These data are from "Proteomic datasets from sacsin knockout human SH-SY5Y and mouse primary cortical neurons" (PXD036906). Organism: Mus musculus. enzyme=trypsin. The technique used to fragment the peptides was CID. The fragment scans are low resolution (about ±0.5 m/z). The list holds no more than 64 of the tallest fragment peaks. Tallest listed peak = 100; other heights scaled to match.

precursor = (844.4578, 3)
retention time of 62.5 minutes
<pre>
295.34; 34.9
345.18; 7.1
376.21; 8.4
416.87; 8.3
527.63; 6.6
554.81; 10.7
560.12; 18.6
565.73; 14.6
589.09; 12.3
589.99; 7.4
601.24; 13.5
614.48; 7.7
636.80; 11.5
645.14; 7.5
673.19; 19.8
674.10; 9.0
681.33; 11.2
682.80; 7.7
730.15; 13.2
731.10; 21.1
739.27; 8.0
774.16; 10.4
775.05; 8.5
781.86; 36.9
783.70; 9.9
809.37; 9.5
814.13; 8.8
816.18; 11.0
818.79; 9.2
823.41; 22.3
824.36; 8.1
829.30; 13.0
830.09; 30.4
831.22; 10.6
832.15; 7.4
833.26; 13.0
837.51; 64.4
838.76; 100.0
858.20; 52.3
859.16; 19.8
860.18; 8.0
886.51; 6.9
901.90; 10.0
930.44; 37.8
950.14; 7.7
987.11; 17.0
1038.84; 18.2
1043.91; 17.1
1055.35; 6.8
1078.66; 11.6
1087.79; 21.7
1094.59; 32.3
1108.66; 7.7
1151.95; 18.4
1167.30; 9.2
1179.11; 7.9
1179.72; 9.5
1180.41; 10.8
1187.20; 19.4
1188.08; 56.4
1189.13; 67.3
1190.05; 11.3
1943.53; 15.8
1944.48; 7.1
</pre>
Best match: [TMT6plex]-DTNLGQPVIQQFEQDGRK[TMT6plex]
Posterior probability: 99%
Calculated mass: 2530.3545 Da | From protein: Tissue factor (F3, P20352) | Location: 137-154 | Precursor neutral mass: 2530.352 Da | Stretches of unproven order: P7-V8, F12-E13, Q14-D15, G16-R17
Annotated peaks: 295.34 y3(2+), 345.18 b1, 376.21 y1, 416.87 y5(2+), 527.63 b8(2+), 554.81 y7(2+), 560.12 b3, 589.09 y3, 601.24 y13(3+), 645.14 a4, 673.19 b4, 674.10 b4 isotope, 682.80 y9(2+), 730.15 b5, 739.27 y10(2+), 837.51 y12(2+), 858.20 b6, 859.16 b6 isotope, 901.90 y13(2+), 930.44 y14(2+), 1043.91 y16(2+), 1078.66 b17(2+), 1108.66 y7, 1167.30 b9